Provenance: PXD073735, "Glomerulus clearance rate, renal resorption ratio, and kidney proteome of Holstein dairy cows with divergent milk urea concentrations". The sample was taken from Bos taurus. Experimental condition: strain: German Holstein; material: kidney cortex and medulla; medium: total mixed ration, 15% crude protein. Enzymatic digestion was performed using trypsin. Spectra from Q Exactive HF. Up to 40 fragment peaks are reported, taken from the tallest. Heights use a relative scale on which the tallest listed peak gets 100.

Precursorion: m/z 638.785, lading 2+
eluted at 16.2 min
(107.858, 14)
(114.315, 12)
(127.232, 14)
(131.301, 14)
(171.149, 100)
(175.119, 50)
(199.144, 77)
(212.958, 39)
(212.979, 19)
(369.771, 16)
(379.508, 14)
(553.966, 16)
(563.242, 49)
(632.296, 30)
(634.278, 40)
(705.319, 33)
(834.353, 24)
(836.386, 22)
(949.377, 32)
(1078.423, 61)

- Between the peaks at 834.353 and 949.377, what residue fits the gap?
  The difference is 115.024, which corresponds to aspartate (D), residue mass 115.027.

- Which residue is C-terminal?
  Arginine, i.e. R.

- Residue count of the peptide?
  Residue count: 12.

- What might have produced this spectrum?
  {"VVEDEAAGSEDR": 0.99}

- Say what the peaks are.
  175.119: y1 | 563.242: y5 | 634.278: y6 | 705.319: y7 | 834.353: y8 | 949.377: y9 | 1078.423: y10 | 199.144: b2 | 171.149: a2

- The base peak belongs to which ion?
  You are looking at a2 at m/z 171.149, which corresponds to the first 2 residues (VV), charge 1+, minus CO.

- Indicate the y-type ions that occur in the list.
  y1, y5, y6, y7, y8, y9 and y10.

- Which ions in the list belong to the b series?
  b2.

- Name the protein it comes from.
  Semaphorin-4B (SEMA4B, F1MYZ4), residues 669 to 680.